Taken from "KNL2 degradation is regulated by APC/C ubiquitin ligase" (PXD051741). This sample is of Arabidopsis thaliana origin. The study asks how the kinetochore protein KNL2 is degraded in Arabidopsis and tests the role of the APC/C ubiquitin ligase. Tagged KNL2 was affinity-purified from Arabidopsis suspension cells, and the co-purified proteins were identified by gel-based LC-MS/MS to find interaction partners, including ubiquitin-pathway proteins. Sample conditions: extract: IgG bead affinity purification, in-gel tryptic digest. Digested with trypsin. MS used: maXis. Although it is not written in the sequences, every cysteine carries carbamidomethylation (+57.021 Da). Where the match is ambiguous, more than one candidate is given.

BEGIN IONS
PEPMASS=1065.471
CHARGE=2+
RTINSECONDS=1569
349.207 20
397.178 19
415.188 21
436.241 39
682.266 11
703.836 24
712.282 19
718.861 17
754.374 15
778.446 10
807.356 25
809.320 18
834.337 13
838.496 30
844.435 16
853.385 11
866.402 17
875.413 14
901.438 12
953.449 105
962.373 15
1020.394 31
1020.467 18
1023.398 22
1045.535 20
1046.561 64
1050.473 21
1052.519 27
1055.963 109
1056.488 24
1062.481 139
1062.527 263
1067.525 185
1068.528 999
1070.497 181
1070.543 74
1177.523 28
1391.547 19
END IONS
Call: GGQTAESSDTSGVSDSDLSTTK 0.90
Modifications: none; Molecular formula: C82H136N24O42; Intensity explained: 9%; Bond coverage: 6 of 21; Order taken from the database: G1-A5, E6-G12, D15-L18, T20-K22
Identified fragments:
349.21: y3
397.18: b5-H2O
415.19: b5
436.24: y4
866.40: y8
953.45: y9
1052.52: y10